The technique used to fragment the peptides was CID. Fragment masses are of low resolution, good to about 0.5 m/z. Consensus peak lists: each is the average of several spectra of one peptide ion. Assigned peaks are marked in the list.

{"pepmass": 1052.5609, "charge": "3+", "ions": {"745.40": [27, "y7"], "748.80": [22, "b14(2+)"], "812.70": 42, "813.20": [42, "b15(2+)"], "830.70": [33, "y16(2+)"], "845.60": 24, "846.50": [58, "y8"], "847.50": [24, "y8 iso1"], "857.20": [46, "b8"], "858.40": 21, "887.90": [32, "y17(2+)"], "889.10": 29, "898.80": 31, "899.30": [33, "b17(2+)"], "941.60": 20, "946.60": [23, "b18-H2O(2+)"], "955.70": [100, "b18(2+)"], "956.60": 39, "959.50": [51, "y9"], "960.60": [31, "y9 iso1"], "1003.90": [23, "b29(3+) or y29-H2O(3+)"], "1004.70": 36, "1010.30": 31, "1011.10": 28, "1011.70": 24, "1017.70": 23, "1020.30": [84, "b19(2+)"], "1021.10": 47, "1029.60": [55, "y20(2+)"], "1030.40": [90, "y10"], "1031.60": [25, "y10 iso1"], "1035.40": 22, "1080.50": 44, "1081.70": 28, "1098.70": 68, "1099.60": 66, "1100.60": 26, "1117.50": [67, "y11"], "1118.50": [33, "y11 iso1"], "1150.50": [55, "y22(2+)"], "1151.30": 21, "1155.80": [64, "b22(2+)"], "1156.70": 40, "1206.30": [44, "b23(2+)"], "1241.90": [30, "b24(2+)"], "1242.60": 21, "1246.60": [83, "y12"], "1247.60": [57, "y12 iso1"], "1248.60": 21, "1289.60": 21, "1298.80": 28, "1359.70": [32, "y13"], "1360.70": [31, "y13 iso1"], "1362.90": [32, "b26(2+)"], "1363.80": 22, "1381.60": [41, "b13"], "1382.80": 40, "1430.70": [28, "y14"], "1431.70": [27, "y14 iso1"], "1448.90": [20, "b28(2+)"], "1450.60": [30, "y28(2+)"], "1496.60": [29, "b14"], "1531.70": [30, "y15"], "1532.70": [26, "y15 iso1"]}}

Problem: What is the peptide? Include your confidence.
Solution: KQVEEAGDKLPADDKTAIESALTALETALK 99%